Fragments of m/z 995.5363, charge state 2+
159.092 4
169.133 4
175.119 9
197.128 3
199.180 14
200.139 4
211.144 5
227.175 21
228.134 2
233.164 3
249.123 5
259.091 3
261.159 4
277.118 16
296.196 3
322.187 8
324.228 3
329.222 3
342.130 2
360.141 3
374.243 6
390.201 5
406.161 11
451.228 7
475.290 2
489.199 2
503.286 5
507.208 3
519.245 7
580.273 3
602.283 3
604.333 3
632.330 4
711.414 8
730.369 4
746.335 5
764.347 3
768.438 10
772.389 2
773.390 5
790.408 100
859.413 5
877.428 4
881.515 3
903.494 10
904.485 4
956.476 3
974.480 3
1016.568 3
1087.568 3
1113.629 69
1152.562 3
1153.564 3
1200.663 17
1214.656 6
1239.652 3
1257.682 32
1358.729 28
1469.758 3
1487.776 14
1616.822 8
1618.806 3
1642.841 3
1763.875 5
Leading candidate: ILFEETGSPLIPLEEFR
P(correct): 0.90
Chemical formula: C93H144N20O28
Bonds covered: 13 of 16
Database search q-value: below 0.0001
Measured neutral mass: 1989.058 Da
Peak identities:
175.119 y1
199.180 a2
211.144 int. PL
227.175 b2
233.164 int. LF-CO
249.123 int. FE-CO
259.091 int. EE
261.159 int. LF
277.118 int. FE
322.187 y2
324.228 int. PLI
342.130 int. EET-H2O
360.141 int. EET
374.243 b3
390.201 int. LFE
406.161 int. FEE
451.228 y3
475.290 a4
503.286 b4
507.208 int. FEET
519.245 int. LFEE
580.273 y4
604.333 a5
632.330 b5
772.389 b7-H2O
773.390 y6-NH3
859.413 b8-H2O
877.428 b8
903.494 y7
956.476 b9-H2O
974.480 b9
1016.568 y8
1087.568 b10
1113.629 y9
1200.663 b11
1257.682 y11
1358.729 y12
1469.758 y13-H2O
1487.776 y13
1616.822 y14
1763.875 y15

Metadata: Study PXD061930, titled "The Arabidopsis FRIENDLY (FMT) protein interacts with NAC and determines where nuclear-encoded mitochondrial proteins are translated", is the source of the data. The sample derives from Arabidopsis thaliana. Conditions of this sample: material: seedlings; time: 8 days growth, 6 h biotin labelling; medium: liquid medium; extract: streptavidin-purified biotinylated proteins, on-bead trypsin digest. Proteolytic enzyme: trypsin. Analysis was carried out on Q Exactive Plus.